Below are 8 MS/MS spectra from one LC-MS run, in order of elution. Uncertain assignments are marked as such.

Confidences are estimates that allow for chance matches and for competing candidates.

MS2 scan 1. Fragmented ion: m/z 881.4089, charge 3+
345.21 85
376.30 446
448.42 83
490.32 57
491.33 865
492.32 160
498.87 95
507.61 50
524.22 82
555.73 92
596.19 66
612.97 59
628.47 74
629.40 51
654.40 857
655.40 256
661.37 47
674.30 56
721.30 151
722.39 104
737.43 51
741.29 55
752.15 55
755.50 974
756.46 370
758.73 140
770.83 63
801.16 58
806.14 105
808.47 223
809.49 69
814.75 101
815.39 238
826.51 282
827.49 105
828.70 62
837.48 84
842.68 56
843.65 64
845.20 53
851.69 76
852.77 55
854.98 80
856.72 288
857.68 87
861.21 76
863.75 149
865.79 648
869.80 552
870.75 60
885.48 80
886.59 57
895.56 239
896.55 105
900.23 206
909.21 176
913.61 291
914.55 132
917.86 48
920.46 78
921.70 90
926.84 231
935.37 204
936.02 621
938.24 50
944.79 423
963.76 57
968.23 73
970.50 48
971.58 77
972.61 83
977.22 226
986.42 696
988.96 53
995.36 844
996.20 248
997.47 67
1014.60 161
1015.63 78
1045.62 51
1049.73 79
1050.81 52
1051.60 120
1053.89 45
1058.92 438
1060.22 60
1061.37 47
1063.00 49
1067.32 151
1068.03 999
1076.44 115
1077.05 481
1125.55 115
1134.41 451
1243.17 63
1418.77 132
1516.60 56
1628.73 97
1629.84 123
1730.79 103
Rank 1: DAEAHPWLSDYDDLTSATYDK[+229.1629] - 99%
Elemental formula: C114[13C]4H169N26[15N]O42
Bonds covered: 10 of 20
Organism: Homo sapiens
Observed mass: 2641.205 Da
Peak labels: 376.30 is y1+; 491.33 is y2+; 654.40 is y3+; 755.50 is y4+; 826.51 is y5+; 913.61 is y6+; 1014.60 is y7+; 1060.22 is y16++; 524.22 is b5+; 920.46 is b8+; 758.73 is b13++; 1628.73 is b14+; 814.75 is b14++; 865.79 is b15++; 909.21 is b16++; 944.79 is b17++; 995.36 is b18++; 1076.44 is b19++; 1134.41 is b20++; 737.43 is y4-H2O+; 808.47 is y5-H2O+; 895.56 is y6-H2O+; 997.47 is y7-NH3+; 806.14 is b14-H2O++; 935.37 is b17-H2O++; 492.32 is y2+ isotope; 655.40 is y3+ isotope; 756.46 is y4+ isotope; 827.49 is y5+ isotope; 896.55 is y6-H2O+ isotope; 914.55 is y6+ isotope; 1015.63 is y7+ isotope

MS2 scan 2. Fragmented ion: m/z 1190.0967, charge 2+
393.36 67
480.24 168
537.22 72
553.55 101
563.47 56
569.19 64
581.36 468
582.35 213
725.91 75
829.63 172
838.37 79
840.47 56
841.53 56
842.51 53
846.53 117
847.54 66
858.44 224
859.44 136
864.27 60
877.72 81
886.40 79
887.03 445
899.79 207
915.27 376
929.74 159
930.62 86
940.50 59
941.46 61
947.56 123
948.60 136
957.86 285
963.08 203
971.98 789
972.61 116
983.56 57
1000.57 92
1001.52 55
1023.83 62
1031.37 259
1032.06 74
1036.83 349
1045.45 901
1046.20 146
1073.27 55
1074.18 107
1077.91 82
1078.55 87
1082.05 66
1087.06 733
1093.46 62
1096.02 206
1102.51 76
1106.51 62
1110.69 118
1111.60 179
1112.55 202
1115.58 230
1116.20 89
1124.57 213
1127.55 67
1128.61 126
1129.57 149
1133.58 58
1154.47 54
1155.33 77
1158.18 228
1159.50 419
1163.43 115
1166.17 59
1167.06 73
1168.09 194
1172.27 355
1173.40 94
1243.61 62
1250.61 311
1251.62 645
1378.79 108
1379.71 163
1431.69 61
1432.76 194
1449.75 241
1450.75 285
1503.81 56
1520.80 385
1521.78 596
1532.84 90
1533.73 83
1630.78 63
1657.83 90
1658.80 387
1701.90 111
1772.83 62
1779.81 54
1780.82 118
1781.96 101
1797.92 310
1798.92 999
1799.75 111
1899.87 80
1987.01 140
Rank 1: [+229.1629]-YSTPPATSTDQAAHN[+0.9840]GLFTGL - 85%; alternatively [+229.1629]-YSTPPATSTDQ[+0.9840]AAHNGLFTGL - 5%
Elemental formula: C102[13C]4H160N25[15N]O36
Bonds covered: 16 of 20
Organism: Homo sapiens
Observed mass: 2378.179 Da
Peak labels, assuming the first: 859.44 is y8+; 1129.57 is y11+; 1432.76 is y14+; 1533.73 is y15+; 1701.90 is y17+; 1798.92 is y18+; 1899.87 is y19+; 1987.01 is y20+; 393.36 is b1+; 480.24 is b2+; 581.36 is b3+; 846.53 is b6+; 947.56 is b7+; 1250.61 is b10+; 1378.79 is b11+; 1449.75 is b12+; 1520.80 is b13+; 1657.83 is b14+; 829.63 is b14++; 1772.83 is b15+; 887.03 is b15++; 971.98 is b17++; 1045.45 is b18++; 1096.02 is b19++; 1124.57 is b20++; 841.53 is y8-H2O+; 983.56 is y10-H2O+; 1111.60 is y11-H2O+; 1112.55 is y11-NH3+; 1780.82 is y18-H2O+; 941.46 is y19-H2O++; 563.47 is b3-H2O+; 1431.69 is b12-H2O+; 1503.81 is b13-NH3+; 582.35 is b3+ isotope; 847.54 is b6+ isotope; 1781.96 is y18-H2O+ isotope; 1799.75 is y18+ isotope

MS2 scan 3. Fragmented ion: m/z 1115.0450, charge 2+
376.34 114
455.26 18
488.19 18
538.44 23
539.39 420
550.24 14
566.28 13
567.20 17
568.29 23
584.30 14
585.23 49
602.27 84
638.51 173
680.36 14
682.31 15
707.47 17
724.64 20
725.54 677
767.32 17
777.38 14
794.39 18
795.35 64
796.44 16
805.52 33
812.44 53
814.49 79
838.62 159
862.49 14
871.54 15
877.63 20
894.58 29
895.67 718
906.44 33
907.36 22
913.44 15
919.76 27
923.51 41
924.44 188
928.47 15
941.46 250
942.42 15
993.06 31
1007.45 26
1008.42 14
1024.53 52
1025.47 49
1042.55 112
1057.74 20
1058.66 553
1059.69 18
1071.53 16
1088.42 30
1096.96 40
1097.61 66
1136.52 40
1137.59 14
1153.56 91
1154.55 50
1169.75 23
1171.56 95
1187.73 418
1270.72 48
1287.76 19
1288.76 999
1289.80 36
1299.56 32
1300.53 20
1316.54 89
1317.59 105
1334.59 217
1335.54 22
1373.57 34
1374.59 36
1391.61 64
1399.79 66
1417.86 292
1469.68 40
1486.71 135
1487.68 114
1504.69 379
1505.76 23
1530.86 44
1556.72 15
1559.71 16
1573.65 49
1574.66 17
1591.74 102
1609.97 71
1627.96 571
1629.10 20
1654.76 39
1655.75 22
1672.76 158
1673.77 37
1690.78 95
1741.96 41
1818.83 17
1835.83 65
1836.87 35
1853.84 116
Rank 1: DEENNPLETEYGLSVYK[+229.1629] - 99%
Elemental formula: C95[13C]4H150N21[15N]O36
Bonds covered: 14 of 16
Organism: Homo sapiens
Observed mass: 2228.075 Da
Peak labels: 376.34 is y1+; 539.39 is y2+; 638.51 is y3+; 725.54 is y4+; 838.62 is y5+; 895.67 is y6+; 1058.66 is y7+; 1187.73 is y8+; 1288.76 is y9+; 1417.86 is y10+; 1530.86 is y11+; 1627.96 is y12+; 814.49 is y12++; 1741.96 is y13+; 993.06 is y15++; 488.19 is b4+; 602.27 is b5+; 812.44 is b7+; 941.46 is b8+; 1042.55 is b9+; 1171.56 is b10+; 1334.59 is b11+; 1391.61 is b12+; 1504.69 is b13+; 1591.74 is b14+; 1690.78 is b15+; 1853.84 is b16+; 877.63 is y6-H2O+; 1169.75 is y8-H2O+; 1270.72 is y9-H2O+; 1399.79 is y10-H2O+; 1609.97 is y12-H2O+; 805.52 is y12-H2O++; 584.30 is b5-H2O+; 585.23 is b5-NH3+; 682.31 is b6-NH3+; 794.39 is b7-H2O+; 795.35 is b7-NH3+; 923.51 is b8-H2O+; 924.44 is b8-NH3+; 1024.53 is b9-H2O+; 1153.56 is b10-H2O+; 1316.54 is b11-H2O+; 1317.59 is b11-NH3+; 1373.57 is b12-H2O+; 1374.59 is b12-NH3+; 1486.71 is b13-H2O+; 1573.65 is b14-H2O+; 1672.76 is b15-H2O+; 1835.83 is b16-H2O+; 796.44 is b7-NH3+ isotope; 942.42 is b8+ isotope; 1059.69 is y7+ isotope; 1289.80 is y9+ isotope; 1335.54 is b11+ isotope; 1505.76 is b13+ isotope; 1629.10 is y12+ isotope

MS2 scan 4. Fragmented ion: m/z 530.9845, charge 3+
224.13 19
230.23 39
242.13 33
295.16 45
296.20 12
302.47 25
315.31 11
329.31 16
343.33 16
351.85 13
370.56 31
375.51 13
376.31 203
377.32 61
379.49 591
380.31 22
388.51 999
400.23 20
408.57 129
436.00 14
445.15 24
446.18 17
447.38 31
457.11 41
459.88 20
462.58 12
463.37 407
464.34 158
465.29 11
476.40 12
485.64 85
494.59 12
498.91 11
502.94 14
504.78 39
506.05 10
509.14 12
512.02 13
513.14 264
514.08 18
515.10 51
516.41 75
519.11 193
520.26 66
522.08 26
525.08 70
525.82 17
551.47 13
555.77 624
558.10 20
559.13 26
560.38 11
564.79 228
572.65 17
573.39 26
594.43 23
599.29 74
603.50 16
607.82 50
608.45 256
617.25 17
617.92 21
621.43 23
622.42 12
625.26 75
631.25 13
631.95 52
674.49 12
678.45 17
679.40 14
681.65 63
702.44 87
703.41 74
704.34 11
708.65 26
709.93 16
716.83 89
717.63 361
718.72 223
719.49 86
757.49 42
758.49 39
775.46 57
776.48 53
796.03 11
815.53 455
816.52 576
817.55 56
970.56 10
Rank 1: [+229.1629]-VLEMLPGSASK[+229.1629] via the M+1 peak - 99%
Elemental formula: C65[13C]8H126N14[15N]2O20S
Bonds covered: 5 of 10
Organism: Homo sapiens
Observed mass: 1589.932 Da (M+1 peak)
Peak labels: 376.31 is y1+; 463.37 is y2+; 621.43 is y4+; 775.46 is y6+; 388.51 is y6++; 702.44 is b4+; 815.53 is b5+; 408.57 is b5++; 485.64 is b7++; 564.79 is b9++; 607.82 is b10++; 516.41 is y3-H2O+; 379.49 is y6-H2O++; 377.32 is y1+ isotope; 464.34 is y2+ isotope

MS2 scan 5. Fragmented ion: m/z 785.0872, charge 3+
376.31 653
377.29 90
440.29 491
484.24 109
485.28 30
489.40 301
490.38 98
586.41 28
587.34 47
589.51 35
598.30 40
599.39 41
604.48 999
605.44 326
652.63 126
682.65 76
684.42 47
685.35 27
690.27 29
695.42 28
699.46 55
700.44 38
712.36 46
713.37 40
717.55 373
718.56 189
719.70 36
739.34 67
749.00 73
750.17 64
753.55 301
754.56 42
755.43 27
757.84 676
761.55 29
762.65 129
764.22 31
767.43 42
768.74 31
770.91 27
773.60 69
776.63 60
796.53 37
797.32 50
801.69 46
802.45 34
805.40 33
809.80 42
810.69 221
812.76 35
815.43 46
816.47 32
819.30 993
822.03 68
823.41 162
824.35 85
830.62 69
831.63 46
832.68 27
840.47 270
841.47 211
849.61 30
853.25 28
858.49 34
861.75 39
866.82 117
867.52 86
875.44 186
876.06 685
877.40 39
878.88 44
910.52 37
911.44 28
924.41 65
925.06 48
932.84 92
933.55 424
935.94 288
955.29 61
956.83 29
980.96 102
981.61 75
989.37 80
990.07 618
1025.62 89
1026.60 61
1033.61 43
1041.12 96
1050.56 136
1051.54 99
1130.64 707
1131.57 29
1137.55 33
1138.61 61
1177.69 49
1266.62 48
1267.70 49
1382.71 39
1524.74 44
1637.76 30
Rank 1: [+229.1629]-MQ[+0.9840]QQLDEYQELLDIK[+229.1629] - 45%; alternatively [+229.1629]-MQQQLDEYQ[+0.9840]ELLDIK[+229.1629] - 20%; alternatively [+229.1629]-MQQQ[+0.9840]LDEYQELLDIK[+229.1629] - 15%; alternatively [+229.1629]-MQQ[+0.9840]QLDEYQELLDIK[+229.1629] - 10%
Organism: Homo sapiens
Observed mass: 2352.240 Da
Peak labels, assuming the first: 376.31 is y1+; 489.40 is y2+; 604.48 is y3+; 717.55 is y4+; 830.62 is y5+; 1266.62 is b8+; 762.65 is b10++; 819.30 is b11++; 875.44 is b12++; 586.41 is y3-H2O+; 699.46 is y4-H2O+; 753.55 is b10-H2O++; 866.82 is b12-H2O++; 932.84 is y13++ or b13++; 980.96 is b14-H2O++ or b14-NH3++; 377.29 is y1+ isotope; 605.44 is y3+ isotope; 718.56 is y4+ isotope; 831.63 is y5+ isotope

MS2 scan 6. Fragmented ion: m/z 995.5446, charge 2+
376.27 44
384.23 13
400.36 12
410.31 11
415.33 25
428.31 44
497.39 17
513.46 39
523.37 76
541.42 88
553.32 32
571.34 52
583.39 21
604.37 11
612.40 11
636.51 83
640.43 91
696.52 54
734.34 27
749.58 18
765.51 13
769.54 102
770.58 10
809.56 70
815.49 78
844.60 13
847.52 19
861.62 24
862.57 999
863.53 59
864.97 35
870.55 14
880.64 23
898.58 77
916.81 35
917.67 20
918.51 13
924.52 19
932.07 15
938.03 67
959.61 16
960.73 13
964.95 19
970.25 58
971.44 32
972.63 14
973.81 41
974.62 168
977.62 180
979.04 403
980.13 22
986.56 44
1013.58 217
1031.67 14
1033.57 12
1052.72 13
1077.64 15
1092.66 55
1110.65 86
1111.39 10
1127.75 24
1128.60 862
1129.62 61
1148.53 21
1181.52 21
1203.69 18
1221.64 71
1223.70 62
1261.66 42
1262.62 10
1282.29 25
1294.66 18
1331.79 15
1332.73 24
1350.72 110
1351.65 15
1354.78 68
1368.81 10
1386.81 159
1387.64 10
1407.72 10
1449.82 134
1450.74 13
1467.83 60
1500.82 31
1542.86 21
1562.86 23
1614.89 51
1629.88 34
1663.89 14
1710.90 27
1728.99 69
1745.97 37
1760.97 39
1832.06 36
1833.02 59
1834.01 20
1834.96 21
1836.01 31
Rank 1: [+229.1629]-PTIVEEDDPELFK[+229.1629] - 99%
Elemental formula: C85[13C]8H146N16[15N]2O29
Bonds covered: 11 of 12
Organism: Homo sapiens
Observed mass: 1989.075 Da
Peak labels: 376.27 is y1+; 636.51 is y3+; 765.51 is y4+; 862.57 is y5+; 977.62 is y6+; 1092.66 is y7+; 1221.64 is y8+; 1350.72 is y9+; 1449.82 is y10+; 1562.86 is y11+; 428.31 is b2+; 541.42 is b3+; 640.43 is b4+; 769.54 is b5+; 898.58 is b6+; 1013.58 is b7+; 1128.60 is b8+; 1354.78 is b10+; 1467.83 is b11+; 1614.89 is b12+; 1332.73 is y9-H2O+; 880.64 is b6-H2O+; 1110.65 is b8-H2O+; 513.46 is a3+; 986.56 is precursor-H2O++; 770.58 is b5+ isotope; 863.53 is y5+ isotope; 1129.62 is b8+ isotope; 1351.65 is y9+ isotope; 1450.74 is y10+ isotope

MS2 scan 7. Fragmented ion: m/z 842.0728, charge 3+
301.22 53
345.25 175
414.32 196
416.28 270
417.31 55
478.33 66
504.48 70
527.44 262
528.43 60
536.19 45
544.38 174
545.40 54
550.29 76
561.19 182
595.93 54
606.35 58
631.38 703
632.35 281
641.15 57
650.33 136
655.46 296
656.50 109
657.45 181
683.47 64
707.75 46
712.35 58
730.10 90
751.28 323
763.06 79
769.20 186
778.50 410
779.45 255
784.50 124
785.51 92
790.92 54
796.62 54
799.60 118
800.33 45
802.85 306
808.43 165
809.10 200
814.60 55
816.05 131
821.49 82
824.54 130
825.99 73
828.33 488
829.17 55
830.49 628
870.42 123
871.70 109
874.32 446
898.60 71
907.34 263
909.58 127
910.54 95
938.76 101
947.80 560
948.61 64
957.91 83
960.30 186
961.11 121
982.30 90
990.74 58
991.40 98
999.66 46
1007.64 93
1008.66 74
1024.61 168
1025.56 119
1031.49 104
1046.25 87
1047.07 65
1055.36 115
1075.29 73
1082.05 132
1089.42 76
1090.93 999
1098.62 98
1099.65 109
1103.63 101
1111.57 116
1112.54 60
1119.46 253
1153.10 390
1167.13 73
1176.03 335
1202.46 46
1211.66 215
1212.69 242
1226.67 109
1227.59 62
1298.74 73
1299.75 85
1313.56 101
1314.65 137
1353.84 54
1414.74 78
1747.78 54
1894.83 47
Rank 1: [+229.1629]-AILQEN[-17.0265]GC[+57.0215]LSDSDMFSQAGLR - 55%; alternatively none of these - 45%
Observed mass: 2523.197 Da
Peak labels: 345.25 is y3+; 416.28 is y4+; 544.38 is y5+; 631.38 is y6+; 778.50 is y7+; 909.58 is y8+; 1024.61 is y9+; 1111.57 is y10+; 1226.67 is y11+; 1313.56 is y12+; 657.45 is y12++; 999.66 is y18++; 301.22 is b1+; 414.32 is b2+; 527.44 is b3+; 655.46 is b4+; 784.50 is b5+; 1098.62 is b8+; 1211.66 is b9+; 606.35 is b9++; 1298.74 is b10+; 650.33 is b10++; 751.28 is b12++; 808.43 is b13++; 874.32 is b14++; 947.80 is b15++; 1090.93 is b18++; 1119.46 is b19++; 1176.03 is b20++; 1103.63 is y20-H2O++; 799.60 is b13-H2O++; 991.40 is b16++ or y18-NH3++; 417.31 is y4+ isotope; 528.43 is b3+ isotope; 545.40 is y5+ isotope; 632.35 is y6+ isotope; 656.50 is b4+ isotope; 779.45 is y7+ isotope; 910.54 is y8+ isotope; 1025.56 is y9+ isotope; 1227.59 is y11+ isotope

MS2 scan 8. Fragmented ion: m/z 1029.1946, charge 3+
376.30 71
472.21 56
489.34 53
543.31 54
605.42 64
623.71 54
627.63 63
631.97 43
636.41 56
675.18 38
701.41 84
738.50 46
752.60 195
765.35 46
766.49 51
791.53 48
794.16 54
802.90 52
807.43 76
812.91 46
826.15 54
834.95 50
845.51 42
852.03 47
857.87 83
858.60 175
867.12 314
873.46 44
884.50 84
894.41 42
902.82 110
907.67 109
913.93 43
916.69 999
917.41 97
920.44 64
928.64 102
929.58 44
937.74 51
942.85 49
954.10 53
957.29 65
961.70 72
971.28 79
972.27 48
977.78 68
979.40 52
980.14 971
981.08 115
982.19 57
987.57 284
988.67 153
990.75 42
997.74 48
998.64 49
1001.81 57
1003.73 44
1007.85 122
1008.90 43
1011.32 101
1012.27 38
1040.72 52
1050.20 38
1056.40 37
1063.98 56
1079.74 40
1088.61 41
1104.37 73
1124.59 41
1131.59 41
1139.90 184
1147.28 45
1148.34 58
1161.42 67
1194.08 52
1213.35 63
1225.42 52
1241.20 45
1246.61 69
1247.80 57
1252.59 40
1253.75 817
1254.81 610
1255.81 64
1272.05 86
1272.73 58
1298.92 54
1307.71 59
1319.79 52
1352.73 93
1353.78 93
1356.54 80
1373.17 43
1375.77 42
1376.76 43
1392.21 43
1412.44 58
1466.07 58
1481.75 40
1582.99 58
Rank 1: [+229.1629]-STHEEQSSM[+15.9949]IQTQVPDIYEFLK[+229.1629] via the M+1 peak - 95%
Elemental formula: C130[13C]8H216N30[15N]2O45S
Bonds covered: 7 of 21
Organism: Homo sapiens
Observed mass: 3084.562 Da (M+1 peak)
Peak labels: 376.30 is y1+; 489.34 is y2+; 636.41 is y3+; 928.64 is y5+; 1253.75 is y8+; 1352.73 is y9+; 791.53 is y11++; 752.60 is b11++; 867.12 is b13++; 916.69 is b14++; 857.87 is b13-H2O++; 907.67 is b14-H2O++; 929.58 is y5+ isotope; 1254.81 is y8+ isotope; 1353.78 is y9+ isotope

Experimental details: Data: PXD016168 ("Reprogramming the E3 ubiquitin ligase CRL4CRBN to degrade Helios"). organism=Homo sapiens. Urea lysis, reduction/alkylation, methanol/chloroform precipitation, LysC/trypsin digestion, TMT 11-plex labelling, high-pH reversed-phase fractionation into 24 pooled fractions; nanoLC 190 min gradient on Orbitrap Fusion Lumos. Recorded for this sample: run type: fraction series; strain: Jurkat; material: cells; health: T-cell acute lymphoblastic leukemia cell line; time: 4 hours; tmt channels: vehicle (DMSO) x3, ALV1 1 µM, ALV2 1 µM; fraction: 10. Peptides were generated by digestion with trypsin. Instrument used: Orbitrap Fusion Lumos. Fragmentation used: CID. Expect fragment mass errors of up to 0.5 m/z.